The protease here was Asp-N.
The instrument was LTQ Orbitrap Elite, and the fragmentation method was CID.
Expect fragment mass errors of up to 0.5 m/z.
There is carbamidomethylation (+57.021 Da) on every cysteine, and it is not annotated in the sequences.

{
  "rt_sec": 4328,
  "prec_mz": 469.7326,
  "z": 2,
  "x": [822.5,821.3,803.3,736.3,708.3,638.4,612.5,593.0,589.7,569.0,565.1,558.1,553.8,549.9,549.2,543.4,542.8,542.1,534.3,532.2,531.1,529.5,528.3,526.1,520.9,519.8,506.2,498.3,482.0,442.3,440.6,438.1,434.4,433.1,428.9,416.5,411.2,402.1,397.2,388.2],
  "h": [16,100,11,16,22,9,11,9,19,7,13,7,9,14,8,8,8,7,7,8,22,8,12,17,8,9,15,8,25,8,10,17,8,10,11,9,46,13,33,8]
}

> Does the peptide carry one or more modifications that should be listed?
No, none to report.

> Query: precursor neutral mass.
Neutral mass: 937.451 Da; formula: (m/z − 1.00728) × 2.

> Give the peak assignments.
411.2 (b7²⁺) | 433.1 (y4) | 506.2 (b4) | 708.3 (b6) | 736.3 (y6) | 803.3 (b7-H2O) | 821.3 (b7)

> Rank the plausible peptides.
DSFRSDLV
Assignment confidence: secure, 99%